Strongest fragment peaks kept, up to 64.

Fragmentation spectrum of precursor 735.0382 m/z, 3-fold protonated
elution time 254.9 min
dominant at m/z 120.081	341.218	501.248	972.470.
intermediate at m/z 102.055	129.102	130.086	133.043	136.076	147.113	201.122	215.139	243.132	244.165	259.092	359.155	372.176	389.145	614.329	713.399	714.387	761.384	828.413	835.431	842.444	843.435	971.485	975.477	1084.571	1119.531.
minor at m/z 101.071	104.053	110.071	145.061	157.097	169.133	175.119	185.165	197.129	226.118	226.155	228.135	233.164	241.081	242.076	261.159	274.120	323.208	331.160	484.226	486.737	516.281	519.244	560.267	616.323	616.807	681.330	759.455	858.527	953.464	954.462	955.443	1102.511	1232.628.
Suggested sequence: (+43.01)-TDVNKIEEFLEEVLC(+57.02)PPK
Reliability: 99%
Calculated monoisotopic mass: 2202.0878 Da | Error: +2.2 ppm | Matched intensity: 81% | Taxon: Homo sapiens | Observed mass: 2202.093 Da
Peak assignments: 102.055 -> immonium E, 120.081 -> immonium F, 129.102 -> y1-H2O+, 130.086 -> y1-NH3+, 133.043 -> immonium C(cam), 145.061 -> b1+, 147.113 -> y1+, 215.139 -> internal-IE-CO, 226.155 -> y2-H2O+, 233.164 -> internal-FL-CO, 241.081 -> internal-EE-H2O, 242.076 -> b2-H2O+, 243.132 -> internal-IE, 244.165 -> y2+, 259.092 -> internal-EE, 261.159 -> internal-FL, 274.120 -> internal-LC(+57.02), 323.208 -> y3-H2O+, 331.160 -> a3+, 341.218 -> y3+, 359.155 -> b3+, 372.176 -> internal-IEE, 484.226 -> y4-NH3+, 486.737 -> b8++, 501.248 -> y4+, 519.244 -> internal-IEEF, 560.267 -> b9++, 614.329 -> y5+, 616.323 -> y10++, 616.807 -> b10++, 681.330 -> b11++, 713.399 -> y6+, 842.444 -> y7+, 953.464 -> y8-H2O+, 954.462 -> b8-H2O+, 955.443 -> b8-NH3+, 971.485 -> y8+, 972.470 -> b8+, 1084.571 -> y9+, 1102.511 -> b9-NH3+, 1119.531 -> b9+, 1232.628 -> b10+

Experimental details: The sample was sourced from Homo sapiens. Experimental condition: material: cell line; strain: KURAMOCHI. Cleaved with trypsin. MS2 fragmentation method: HCD.